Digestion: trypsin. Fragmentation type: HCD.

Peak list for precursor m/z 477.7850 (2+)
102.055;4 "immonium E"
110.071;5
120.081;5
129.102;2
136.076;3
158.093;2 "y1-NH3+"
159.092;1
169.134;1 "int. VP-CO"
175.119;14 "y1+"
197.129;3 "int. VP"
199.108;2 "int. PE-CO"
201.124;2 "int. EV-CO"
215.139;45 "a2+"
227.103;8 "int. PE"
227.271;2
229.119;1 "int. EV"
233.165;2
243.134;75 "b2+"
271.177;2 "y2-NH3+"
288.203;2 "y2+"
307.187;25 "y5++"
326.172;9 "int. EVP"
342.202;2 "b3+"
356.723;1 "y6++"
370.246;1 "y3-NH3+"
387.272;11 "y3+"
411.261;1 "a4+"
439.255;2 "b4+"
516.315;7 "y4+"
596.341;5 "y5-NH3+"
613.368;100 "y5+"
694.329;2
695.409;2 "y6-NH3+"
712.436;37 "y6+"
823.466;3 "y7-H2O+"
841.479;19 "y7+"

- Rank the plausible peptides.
  IEVPEVLR
Probability: 99%